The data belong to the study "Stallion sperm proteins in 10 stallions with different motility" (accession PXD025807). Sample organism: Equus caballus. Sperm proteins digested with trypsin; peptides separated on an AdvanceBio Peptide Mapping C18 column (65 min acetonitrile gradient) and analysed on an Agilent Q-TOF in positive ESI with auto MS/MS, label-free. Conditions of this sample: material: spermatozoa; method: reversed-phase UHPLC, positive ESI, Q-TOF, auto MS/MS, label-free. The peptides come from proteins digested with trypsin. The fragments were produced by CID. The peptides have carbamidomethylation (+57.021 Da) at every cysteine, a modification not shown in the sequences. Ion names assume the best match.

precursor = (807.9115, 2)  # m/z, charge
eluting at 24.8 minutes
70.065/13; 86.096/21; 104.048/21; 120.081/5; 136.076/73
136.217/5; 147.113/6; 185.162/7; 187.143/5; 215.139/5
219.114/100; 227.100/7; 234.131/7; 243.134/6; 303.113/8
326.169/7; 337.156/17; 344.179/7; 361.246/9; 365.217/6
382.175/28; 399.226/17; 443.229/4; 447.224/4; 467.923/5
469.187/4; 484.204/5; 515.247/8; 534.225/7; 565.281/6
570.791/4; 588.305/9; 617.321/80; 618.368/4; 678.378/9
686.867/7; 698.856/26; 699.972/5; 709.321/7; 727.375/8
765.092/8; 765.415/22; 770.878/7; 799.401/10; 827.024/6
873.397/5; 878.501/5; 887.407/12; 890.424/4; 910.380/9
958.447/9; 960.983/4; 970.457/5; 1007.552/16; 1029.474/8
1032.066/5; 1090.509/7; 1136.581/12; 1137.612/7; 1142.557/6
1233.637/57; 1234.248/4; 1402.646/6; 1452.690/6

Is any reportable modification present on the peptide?
None.

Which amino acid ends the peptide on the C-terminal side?
K, lysine.

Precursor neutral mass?
It comes to 1613.808 Da, via (m/z − 1.00728) × 2.

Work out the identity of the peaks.
70.07 (immonium P), 86.10 (immonium L/I), 120.08 (immonium F), 136.08 (immonium Y), 147.11 (y1), 187.14 (internal LT-28), 215.14 (internal LT), 219.11 (b2), 243.13 (internal EI), 361.25 (y3), 382.18 (b3), 617.32 (y11^2+), 678.38 (y6), 698.86 (y12^2+), 765.42 (y7), 799.40 (precursor-17^2+), 878.50 (y8), 1007.55 (y9), 1136.58 (y10), 1233.64 (y11)

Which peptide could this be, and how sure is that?
AFYPEEISSMVLTK
Match probability: 99%
Also possible: none

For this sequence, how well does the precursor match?
Theoretical m/z = 807.9078, thus error = +4.5 ppm.